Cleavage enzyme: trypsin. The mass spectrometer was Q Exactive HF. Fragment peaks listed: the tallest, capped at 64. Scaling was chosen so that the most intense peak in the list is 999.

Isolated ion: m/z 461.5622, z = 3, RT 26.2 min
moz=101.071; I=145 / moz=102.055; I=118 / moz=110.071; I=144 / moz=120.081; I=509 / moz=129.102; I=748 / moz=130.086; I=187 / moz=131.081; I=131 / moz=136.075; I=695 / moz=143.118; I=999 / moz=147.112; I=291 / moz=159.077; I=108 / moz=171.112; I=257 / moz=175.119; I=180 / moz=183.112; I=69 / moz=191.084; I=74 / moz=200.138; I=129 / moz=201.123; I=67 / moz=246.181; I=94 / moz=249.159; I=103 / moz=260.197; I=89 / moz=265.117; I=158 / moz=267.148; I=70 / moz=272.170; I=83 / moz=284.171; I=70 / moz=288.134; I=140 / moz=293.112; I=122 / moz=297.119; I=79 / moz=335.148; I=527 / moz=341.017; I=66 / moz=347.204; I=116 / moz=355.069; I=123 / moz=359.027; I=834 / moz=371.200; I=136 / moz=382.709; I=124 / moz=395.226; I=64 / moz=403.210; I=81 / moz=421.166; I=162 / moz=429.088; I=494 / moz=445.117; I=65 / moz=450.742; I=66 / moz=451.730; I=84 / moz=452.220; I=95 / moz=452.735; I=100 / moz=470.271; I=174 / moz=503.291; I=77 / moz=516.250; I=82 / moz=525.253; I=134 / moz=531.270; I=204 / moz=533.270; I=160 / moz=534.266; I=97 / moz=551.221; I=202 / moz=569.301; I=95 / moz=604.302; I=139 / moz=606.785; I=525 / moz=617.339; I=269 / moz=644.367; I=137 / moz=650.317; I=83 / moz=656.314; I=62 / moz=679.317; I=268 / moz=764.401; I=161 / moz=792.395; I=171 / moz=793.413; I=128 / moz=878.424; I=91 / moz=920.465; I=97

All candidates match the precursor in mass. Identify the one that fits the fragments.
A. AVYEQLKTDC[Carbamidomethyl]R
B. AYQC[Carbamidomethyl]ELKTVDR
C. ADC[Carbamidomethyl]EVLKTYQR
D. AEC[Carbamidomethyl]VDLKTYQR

A, AVYEQLKTDC[Carbamidomethyl]R. Totals of matched b and y ions: 10 for A, 2 for B, 2 for C and 2 for D.

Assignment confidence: confident
Interpreted peaks:
175.119	y1
335.148	y2
551.221	y4
679.317	y5
792.395	y6
920.465	y7
525.253	y8^2+
606.785	y9^2+
656.314	y10^2+
171.112	b2
451.730	y7-H2O^2+
452.220	y7-NH3^2+
516.250	b9-NH3^2+
143.118	a2
101.071	imm Q
102.055	imm E
136.075	imm Y
Probably mixed in: GTFFVSHK, charge 2, m/z 461.74; its peaks: y1 147.112, b2 159.077, y2 284.171, y3 371.200, y4 470.271, y5 617.339, y6 764.401